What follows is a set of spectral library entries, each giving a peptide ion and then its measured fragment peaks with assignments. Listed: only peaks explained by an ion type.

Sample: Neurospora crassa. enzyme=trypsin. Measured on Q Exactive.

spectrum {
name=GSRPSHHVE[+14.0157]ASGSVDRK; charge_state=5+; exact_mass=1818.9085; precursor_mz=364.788
Product m/z intensity   Ion
110.072     100         immonium H
112.087     7           immonium R-NH3
117.066     12          a2
129.102     7           y1-H2O
130.086     5           y1-NH3
131.081     6           int(AS-CO)
145.061     13          b2
147.113     5           y1
152.111     19          y2++
159.076     7           int(AS)
159.113     14          int(SV-CO)
187.108     6           int(SV)
209.140     7           int(HV-CO)
215.139     5           int(VE[+14.0157]-CO)
237.134     6           int(HV)
243.133     4           int(VE[+14.0157])
259.158     5           y4++
286.188     5           y2-NH3
301.162     10          b3
302.675     14          y5++
303.213     28          y2
331.185     18          y6++
371.181     5           b7-H2O++
374.701     16          y7++
380.185     61          b7++
400.233     6           y3-H2O
401.212     17          y3-NH3
410.218     5           y8++
418.241     49          y3
429.720     30          b8++
501.249     15          b9++
517.309     23          y4
536.768     6           b10++
571.280     6           b11-H2O++
594.310     13          a6
622.305     57          b6
661.361     20          y6
748.394     12          y7
759.365     8           b7
}
Probability: 90%

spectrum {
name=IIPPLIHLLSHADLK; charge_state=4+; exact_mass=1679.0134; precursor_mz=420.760
Product m/z intensity   Ion
110.072     60          immonium H
129.102     55          y1-H2O
130.086     29          y1-NH3
147.113     50          y1
183.149     28          int(IP-CO)
199.180     100         a2
211.144     41          int(IP)
223.155     10          int(IH-CO)
225.098     9           int(SH)
227.175     23          b2
242.186     9           y2-H2O
251.149     20          int(IH)
260.197     53          y2
308.197     15          int(IPP)
324.130     11          int(HAD)
324.228     13          b3
364.236     12          int(LIH)
375.224     6           y3
392.227     7           y7++
411.161     16          int(SHAD)
446.259     8           y4
461.285     9           int(PLIH)
477.319     3           int(LIHL)
517.290     10          y9++
558.340     25          int(PPLIH)
574.367     7           int(PLIHL)
583.315     8           y5
670.347     13          y6
783.431     14          y7
896.518     14          y8
1033.574    8           y9
}
Probability: 99%

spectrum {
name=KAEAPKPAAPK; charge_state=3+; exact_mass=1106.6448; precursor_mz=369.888
Product m/z intensity   Ion
101.108     3           a1
102.056     1           immonium E
129.102     100         y1-H2O
130.086     10          y1-NH3
141.102     11          int(AP-CO)
147.113     14          y1
169.097     21          int(AP)
173.092     7           int(AE-CO)
182.129     2           b2-H2O
183.113     7           b2-NH3
200.139     3           b2
201.087     13          int(AE)
226.155     44          y2-H2O
227.138     1           y2-NH3
240.134     15          b5-H2O++
242.150     26          y5++
244.165     57          y2
272.124     4           int(AEA)
297.193     7           y3-H2O
311.172     2           b3-H2O
312.154     8           b3-NH3
315.202     15          y3
323.207     4           int(PKP)
329.182     3           b3
337.185     4           int(PAAP)
353.200     3           b7-NH3++
354.724     4           y7++
364.213     3           parent-NH3+++
368.228     4           y4-H2O
372.223     4           a4
382.208     3           b4-H2O
383.192     16          b4-NH3
386.239     13          y4
390.242     3           y8++
400.219     17          b4
424.240     1           b9-NH3++
432.748     1           b9++
445.758     1           y9-H2O++
465.282     11          int(PKPAA)
469.275     2           a5
483.292     41          y5
490.283     4           y10++
497.270     3           b5
611.385     2           y6
625.366     2           b6
708.439     7           y7
779.472     1           y8
}
Probability: 99%

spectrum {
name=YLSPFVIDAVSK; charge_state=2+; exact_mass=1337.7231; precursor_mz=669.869
Product m/z intensity   Ion
120.081     29          immonium F
129.102     14          y1-H2O
130.087     6           y1-NH3
136.076     100         immonium Y
147.113     9           y1
157.097     10          int(SP-CO)
171.113     3           int(AV)
173.128     3           int(LS-CO)
185.092     9           int(SP)
201.124     8           int(LS)
216.135     4           y2-H2O
217.134     16          int(PF-CO)
229.117     6           int(ID)
234.145     16          y2
245.128     17          int(PF)
249.159     72          a2
277.154     25          b2
300.155     4           int(IDA)
314.149     6           int(SPF-H2O)
332.160     11          int(SPF)
333.215     4           y3
344.196     15          int(PFV)
364.186     5           b3
399.223     8           int(VIDA)
404.250     12          y4
431.229     6           int(SPFV)
457.277     4           int(PFVI)
488.278     4           y9++
488.778     4           y9++ 13C
519.278     11          y5
572.310     6           int(PFVID)
632.362     18          y6
643.344     5           int(PFVIDA)
731.428     17          y7
878.499     12          y8
975.550     9           y9
1062.580    7           y10
}
Probability: 99%